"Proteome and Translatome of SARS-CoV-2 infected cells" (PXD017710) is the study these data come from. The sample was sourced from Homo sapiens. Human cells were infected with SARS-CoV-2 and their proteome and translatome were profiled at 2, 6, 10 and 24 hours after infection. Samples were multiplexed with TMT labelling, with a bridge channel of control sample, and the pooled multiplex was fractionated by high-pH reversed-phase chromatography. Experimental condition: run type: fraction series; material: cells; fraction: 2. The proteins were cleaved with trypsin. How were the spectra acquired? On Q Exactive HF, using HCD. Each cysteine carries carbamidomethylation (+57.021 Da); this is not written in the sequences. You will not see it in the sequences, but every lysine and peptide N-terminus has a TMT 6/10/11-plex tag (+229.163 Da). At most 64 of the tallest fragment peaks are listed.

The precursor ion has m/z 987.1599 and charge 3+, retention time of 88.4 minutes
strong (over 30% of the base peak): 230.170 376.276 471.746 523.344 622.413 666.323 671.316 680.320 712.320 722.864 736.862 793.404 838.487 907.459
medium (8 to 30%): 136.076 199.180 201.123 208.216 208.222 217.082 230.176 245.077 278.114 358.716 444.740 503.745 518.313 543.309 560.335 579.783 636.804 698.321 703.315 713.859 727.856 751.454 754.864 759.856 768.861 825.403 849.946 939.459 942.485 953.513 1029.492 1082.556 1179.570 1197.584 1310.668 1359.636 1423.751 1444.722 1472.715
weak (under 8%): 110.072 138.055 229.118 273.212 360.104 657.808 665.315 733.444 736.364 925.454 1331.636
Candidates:
1. SSRPSM(ox)DSEGGSLLLDEDSEVFK	99%
Theoretical neutral mass: 2958.4534 Da
Protein's organism: Homo sapiens
Neutral mass: 2958.458 Da
Stretches of unproven order: S1-R3, P4-D7, S8-S12
What each peak is: internal SL (201.123); internal SE (217.082); internal LD (229.118); tag ion (230.170); internal DE (245.077); internal DED (360.104); y_1 (376.276); b_7++ (503.745); y_2 (523.344); b_3-NH3 (543.309); b_3 (560.335); y_3 (622.413); b_12-H2O++ (703.315); b_12++ (712.320); y_4-H2O (733.444); y_4 (751.454); b_13-H2O++ (759.856); b_13++ (768.861); b_14++ (825.403); y_5 (838.487); b_16++ (939.459); b_7-CH4SO (942.485); y_6 (953.513); y_7 (1082.556); y_8-H2O (1179.570); y_8 (1197.584); y_9 (1310.668); b_12-CH4SO (1359.636); y_10 (1423.751); b_13-CH4SO (1472.715)